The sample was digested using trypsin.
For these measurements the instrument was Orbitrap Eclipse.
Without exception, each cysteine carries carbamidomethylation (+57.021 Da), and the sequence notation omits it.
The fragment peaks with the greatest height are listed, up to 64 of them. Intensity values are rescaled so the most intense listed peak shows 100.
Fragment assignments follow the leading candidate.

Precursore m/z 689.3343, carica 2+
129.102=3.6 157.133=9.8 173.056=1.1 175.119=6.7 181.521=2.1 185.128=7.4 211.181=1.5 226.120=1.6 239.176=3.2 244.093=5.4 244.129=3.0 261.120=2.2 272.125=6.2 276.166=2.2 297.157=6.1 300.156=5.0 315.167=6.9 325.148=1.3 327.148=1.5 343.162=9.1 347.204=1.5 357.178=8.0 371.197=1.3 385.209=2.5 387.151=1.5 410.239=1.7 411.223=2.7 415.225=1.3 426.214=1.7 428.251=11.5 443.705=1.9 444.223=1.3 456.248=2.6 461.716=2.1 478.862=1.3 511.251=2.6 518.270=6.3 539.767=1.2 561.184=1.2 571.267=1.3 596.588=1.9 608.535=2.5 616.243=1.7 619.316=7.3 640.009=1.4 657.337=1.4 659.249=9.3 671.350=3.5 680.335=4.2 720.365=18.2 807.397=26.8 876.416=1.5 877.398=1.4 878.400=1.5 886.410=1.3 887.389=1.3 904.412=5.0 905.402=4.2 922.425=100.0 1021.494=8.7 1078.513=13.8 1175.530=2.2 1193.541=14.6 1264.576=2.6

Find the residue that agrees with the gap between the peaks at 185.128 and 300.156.
The peaks are 115.028 apart, matching aspartate (D) with residue mass 115.027.

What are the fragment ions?
175.12 y1 +R
276.17 y2 +T
347.20 y3 +A
518.27 y5 +GN
619.32 y6 +T
720.37 y7 +T
807.40 y8 +S
922.43 y9 +N(+0.98)
461.72 y9^2
1021.49 y10 +V
511.25 y10^2
1078.51 y11 +G
1193.54 y12 +D
1264.58 y13 +A
185.13 b2 +IA
300.16 b3 +D
357.18 b4 +G
456.25 b5 +V
444.22 y4-17
904.41 y9-18
905.40 y9-17
1175.53 y12-18
157.13 a2
428.25 a5
680.34 prec-18^2
173.06 internal DG
244.09 internal ADG
272.13 internal DGV
343.16 internal ADGV
387.15 internal DGVN(+0.98)

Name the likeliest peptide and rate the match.
IADGVN(+0.98)STTGNATR
How sure: almost certain, 99%

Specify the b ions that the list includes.
b2, b3, b4 and b5.